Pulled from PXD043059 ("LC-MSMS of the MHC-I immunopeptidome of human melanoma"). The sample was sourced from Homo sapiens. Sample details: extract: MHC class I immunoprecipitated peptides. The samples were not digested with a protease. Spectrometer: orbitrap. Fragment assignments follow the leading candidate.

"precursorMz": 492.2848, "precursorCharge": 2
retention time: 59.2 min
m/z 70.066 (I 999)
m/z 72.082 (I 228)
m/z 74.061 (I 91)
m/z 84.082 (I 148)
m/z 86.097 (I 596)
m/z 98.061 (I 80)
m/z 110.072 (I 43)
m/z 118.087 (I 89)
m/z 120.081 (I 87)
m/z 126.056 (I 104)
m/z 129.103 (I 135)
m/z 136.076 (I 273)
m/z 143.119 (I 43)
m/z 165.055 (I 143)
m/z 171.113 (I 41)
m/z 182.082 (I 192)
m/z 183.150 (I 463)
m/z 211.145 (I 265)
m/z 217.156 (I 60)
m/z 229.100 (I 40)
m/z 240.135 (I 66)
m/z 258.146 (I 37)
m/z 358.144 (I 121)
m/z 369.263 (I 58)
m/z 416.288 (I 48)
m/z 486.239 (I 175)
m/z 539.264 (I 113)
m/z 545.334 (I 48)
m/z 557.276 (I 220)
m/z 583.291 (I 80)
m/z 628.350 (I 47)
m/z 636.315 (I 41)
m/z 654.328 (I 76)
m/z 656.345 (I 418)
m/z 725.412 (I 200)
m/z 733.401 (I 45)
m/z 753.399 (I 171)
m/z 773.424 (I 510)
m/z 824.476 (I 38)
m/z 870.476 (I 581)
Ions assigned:
y(1) +V: 118.09
y(2) +V: 217.16
y(4) +KA: 416.29
y(5) +E: 545.33
y(7) +PM: 773.42
y(8) +P: 870.48
b(2) +IP: 211.15
a(2): 183.15
int(AV-CO): 143.12
int(AV): 171.11
int(PM): 229.10
int(EK-H2O): 240.14
int(EK): 258.15
int(PME): 358.14
int(PMEK): 486.24
int(PMEKA): 557.28
int(PPMEK): 583.29
int(PPMEKA): 654.33
int(PMEKAV): 656.35
P immonium: 70.07
V immonium: 72.08
K-NH3 immonium: 84.08
L/I immonium: 86.10
Leading candidate: IPPMEKAVV, probability 0.99
Formula: C45H78N10O12S; Intensity explained: 74%; Cleavages seen: 6 of 8; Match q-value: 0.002; From protein: Deoxyuridine 5'-triphosphate nucleotidohydrolase, mitochondrial (DUT, P33316); Location: 146-154